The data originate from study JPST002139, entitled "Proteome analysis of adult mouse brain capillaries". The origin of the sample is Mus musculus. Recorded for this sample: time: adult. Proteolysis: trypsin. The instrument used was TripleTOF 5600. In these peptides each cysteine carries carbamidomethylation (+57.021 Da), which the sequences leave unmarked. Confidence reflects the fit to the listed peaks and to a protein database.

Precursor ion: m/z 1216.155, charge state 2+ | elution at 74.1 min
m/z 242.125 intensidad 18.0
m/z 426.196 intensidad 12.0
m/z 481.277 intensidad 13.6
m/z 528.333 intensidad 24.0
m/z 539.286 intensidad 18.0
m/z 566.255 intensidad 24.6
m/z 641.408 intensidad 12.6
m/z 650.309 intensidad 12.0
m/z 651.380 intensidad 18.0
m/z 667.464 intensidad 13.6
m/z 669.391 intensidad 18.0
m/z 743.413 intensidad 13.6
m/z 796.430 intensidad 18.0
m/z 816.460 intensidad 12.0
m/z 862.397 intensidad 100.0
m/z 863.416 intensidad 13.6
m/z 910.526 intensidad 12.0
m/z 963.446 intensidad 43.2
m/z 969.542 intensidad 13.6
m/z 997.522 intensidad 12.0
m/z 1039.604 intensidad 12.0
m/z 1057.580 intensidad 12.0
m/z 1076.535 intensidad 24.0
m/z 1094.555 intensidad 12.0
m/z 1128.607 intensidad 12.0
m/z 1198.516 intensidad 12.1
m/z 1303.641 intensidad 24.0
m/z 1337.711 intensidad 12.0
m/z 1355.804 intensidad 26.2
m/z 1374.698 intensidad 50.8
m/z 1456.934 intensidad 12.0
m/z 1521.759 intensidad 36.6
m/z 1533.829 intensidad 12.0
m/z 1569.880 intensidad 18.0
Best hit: IQGSGILQLFANLLTPQASCTAK
Assignment confidence: high
Formula: C107H179N29O33S
Calculated mass: 2430.2941 Da
Explained intensity: 61%
Bond coverage: 8 of 22
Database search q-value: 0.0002
Neutral mass: 2430.295 Da
Interpreted peaks:
- b5-17, 426.196
- b6-17, 539.286
- y5, 566.255
- b7-18, 651.380
- b7, 669.391
- y8, 862.397
- b9, 910.526
- y9, 963.446
- b10-18, 1039.604
- b10, 1057.580
- y10, 1076.535
- y12, 1303.641
- y13, 1374.698
- y14, 1521.759
- b15, 1569.880